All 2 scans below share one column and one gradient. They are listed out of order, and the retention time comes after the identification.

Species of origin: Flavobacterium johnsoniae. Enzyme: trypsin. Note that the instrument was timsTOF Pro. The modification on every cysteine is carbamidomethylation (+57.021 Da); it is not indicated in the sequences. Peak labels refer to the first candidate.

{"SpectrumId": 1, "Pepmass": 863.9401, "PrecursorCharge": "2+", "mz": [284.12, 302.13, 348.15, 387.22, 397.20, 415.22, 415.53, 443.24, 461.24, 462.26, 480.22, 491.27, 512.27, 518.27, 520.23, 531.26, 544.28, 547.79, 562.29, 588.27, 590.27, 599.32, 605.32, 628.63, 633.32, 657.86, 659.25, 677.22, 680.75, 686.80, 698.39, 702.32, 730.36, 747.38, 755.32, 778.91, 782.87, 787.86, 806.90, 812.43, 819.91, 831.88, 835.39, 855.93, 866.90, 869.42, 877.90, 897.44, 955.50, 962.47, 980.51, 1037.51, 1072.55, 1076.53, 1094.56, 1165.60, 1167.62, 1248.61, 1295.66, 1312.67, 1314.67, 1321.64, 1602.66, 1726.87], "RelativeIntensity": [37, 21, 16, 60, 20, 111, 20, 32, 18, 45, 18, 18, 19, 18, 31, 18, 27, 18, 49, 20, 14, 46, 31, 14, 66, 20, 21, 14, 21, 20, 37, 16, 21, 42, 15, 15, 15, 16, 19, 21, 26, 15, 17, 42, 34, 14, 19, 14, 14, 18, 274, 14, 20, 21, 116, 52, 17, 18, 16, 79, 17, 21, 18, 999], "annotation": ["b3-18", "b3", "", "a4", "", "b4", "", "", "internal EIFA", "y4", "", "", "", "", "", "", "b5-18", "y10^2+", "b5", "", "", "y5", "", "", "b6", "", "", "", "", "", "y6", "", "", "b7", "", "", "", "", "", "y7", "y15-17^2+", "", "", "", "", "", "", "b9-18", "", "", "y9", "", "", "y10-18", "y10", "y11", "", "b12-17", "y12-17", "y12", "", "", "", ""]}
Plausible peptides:
- ATEIFANPANVHEVSK (99%)
RT: 28.3 min

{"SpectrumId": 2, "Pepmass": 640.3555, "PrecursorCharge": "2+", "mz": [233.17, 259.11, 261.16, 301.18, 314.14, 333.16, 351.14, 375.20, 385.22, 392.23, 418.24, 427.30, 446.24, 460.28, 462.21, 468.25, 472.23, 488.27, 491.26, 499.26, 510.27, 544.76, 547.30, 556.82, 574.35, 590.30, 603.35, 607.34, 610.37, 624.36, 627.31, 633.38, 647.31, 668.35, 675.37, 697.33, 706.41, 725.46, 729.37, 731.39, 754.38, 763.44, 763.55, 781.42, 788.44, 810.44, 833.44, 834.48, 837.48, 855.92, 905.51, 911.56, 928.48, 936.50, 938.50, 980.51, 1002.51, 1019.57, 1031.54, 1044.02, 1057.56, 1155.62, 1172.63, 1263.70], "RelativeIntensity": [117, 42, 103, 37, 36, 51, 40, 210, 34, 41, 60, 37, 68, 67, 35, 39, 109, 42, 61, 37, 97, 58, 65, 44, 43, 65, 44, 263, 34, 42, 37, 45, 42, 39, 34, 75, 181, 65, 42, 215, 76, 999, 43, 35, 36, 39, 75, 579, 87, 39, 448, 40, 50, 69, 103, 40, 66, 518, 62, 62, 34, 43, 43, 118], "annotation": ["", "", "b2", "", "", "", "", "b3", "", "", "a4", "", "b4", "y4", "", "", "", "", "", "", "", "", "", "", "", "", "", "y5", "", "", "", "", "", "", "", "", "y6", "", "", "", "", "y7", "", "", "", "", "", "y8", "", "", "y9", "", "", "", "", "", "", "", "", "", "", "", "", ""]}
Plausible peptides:
- FLNAAGVFDVVK (99%)
RT: 47.4 min